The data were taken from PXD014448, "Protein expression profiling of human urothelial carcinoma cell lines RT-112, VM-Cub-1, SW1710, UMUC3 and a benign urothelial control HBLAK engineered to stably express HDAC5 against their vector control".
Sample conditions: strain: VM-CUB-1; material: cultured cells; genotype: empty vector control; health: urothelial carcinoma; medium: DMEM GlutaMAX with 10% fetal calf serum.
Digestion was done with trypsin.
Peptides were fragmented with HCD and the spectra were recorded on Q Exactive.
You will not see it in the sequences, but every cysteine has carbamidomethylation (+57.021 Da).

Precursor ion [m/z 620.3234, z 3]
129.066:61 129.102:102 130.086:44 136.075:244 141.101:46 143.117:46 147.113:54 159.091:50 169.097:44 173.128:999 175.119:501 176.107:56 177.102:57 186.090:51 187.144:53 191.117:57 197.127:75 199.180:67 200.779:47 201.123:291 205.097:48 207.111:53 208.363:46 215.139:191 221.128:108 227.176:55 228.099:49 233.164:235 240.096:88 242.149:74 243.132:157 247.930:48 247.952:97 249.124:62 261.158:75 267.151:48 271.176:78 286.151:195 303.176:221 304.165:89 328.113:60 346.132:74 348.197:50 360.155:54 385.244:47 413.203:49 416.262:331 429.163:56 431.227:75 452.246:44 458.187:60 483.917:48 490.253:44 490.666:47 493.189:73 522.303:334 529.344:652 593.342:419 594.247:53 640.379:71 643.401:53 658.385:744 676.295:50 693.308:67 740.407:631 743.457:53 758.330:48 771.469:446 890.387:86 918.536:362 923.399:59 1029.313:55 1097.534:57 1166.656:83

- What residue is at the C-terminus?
  Arginine, written R.

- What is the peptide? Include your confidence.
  {"SLFTEDTFFLELIQR": 0.99}

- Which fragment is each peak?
  173.128 [a_2] | 175.119 [y_1] | 199.180 [int LI-28] | 201.123 [b_2] | 215.139 [int LE-28] | 221.128 [int FT-28] | 227.176 [int LI] | 233.164 [int LF-28] | 242.149 [int IQ] | 243.132 [int LE] | 249.124 [int FT] | 261.158 [int LF] | 286.151 [y_2-17] | 303.176 [y_2] | 416.262 [y_3] | 431.227 [b_4-18] | 493.189 [int FTED] | 529.344 [y_4] | 640.379 [y_5-18] | 658.385 [y_5] | 693.308 [b_6] | 771.469 [y_6] | 918.536 [y_7] | 923.399 [b_8-18] | 1166.656 [y_9]
Probable second peptide in the scan: FGVEQDVDMVFASFIR, charge 3, m/z 620.64; its peaks: 205.097 [b_2] | 304.165 [b_3] | 522.303 [y_4] | 593.342 [y_5] | 676.295 [b_6] | 740.407 [y_6] | 890.387 [b_8]